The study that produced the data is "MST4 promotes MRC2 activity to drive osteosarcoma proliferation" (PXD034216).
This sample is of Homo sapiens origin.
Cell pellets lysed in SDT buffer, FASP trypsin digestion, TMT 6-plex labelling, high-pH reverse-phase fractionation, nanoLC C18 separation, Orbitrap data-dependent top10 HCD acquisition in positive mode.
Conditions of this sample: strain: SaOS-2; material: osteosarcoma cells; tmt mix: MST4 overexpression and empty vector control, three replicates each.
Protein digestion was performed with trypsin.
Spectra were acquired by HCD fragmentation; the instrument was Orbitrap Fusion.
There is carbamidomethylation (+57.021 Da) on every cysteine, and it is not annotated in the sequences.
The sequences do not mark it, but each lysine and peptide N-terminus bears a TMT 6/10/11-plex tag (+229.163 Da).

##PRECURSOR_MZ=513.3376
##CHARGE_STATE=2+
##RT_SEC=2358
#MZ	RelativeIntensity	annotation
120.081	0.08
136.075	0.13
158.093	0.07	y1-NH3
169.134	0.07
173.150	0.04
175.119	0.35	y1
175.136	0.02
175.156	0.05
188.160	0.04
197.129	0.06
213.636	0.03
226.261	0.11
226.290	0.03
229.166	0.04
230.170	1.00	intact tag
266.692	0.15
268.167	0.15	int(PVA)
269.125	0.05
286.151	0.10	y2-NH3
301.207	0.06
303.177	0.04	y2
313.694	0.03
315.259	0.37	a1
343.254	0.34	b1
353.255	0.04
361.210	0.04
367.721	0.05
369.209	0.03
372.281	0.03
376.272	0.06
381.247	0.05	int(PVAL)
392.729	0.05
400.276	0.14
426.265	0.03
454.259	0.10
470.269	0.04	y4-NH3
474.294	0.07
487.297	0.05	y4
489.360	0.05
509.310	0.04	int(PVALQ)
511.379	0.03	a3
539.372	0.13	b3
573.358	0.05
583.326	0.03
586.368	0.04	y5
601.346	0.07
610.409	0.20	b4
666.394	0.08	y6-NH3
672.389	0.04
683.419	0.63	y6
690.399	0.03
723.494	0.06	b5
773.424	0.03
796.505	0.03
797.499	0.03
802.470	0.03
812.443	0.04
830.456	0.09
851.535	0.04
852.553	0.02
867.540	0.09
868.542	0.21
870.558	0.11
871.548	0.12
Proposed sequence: IPVALQR
Confidence: 99%
Molecular formula: C44[13C]4H85N12[15N]O11
Precursor mass error: +1.0 ppm
Share of listed intensity explained: 58%
Cleavages seen: 6 of 6
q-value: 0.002
Protein: Probable ATP-dependent RNA helicase DDX28 (DDX28, Q9NUL7)
Species: Homo sapiens
Precursor neutral mass: 1024.661 Da
Order taken from the database: none